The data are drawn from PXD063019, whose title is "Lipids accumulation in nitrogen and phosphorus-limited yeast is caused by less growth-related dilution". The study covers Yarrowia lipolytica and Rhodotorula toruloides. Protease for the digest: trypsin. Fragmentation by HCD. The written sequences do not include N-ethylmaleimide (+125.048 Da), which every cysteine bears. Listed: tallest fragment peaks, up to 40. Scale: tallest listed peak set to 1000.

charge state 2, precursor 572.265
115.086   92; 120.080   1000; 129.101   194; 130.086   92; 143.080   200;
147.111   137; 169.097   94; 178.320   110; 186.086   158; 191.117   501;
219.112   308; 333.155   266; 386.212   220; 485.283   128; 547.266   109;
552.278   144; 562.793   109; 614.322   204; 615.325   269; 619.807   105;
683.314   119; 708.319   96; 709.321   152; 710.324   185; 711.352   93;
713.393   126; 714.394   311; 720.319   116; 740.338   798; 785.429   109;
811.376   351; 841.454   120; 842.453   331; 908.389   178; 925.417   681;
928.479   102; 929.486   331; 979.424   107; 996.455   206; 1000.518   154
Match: FANAGMNQYK (99%)
Modified residues: none | Theoretical neutral mass: 1142.5179 Da | Explained intensity: 56% | Cleavages seen: 7 of 9 | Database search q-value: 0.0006 | Order not shown by the fragments: N7-Y9
Ion assignments: 120.080 immonium F, 129.101 y1-H2O, 130.086 y1-NH3, 147.111 y1, 186.086 int. AN, 191.117 a2, 219.112 b2, 333.155 b3, 552.278 y4, 683.314 y5, 740.338 y6, 811.376 y7, 908.389 y8-NH3, 925.417 y8, 996.455 y9